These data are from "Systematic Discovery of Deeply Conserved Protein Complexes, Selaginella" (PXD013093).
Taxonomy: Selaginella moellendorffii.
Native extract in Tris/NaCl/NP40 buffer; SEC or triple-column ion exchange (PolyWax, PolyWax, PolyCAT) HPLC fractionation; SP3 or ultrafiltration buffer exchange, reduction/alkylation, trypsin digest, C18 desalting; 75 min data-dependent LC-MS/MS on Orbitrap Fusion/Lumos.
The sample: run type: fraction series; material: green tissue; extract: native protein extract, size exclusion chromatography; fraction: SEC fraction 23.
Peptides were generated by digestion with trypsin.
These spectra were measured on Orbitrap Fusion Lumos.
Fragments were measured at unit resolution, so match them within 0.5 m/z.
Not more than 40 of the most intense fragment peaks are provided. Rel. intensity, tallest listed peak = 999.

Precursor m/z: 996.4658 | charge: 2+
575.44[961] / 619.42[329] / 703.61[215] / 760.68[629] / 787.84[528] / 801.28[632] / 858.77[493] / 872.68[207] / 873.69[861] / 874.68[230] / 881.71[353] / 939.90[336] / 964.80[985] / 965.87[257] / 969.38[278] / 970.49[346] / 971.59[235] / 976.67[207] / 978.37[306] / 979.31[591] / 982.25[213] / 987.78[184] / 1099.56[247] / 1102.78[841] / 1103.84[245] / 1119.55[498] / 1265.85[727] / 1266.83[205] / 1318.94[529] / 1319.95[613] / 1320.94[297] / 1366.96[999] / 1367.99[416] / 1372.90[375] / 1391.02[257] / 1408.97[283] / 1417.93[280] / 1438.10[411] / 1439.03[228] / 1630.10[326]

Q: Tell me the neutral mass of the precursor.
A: In daltons, 1990.917, from (m/z − 1.00728) × 2.

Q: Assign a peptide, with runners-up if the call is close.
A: IYDYATYNDLGKPDTDK
Est. probability: 99%

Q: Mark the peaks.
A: y5 (575.44), y6 (703.61), y7 (760.68), y8 (873.69), y10 (1102.78), y11 (1265.85), y12 (1366.96), y13 (1438.10), y14++ (801.28), y15++ (858.77), b9 (1119.55), b12 (1417.93), b14 (1630.10), b7-H2O (872.68), a8 (976.67), prec-H2O++ (987.78), y8 iso1 (874.68), y10 iso1 (1103.84), y11 iso1 (1266.83), y12 iso1 (1367.99), y13 iso1 (1439.03)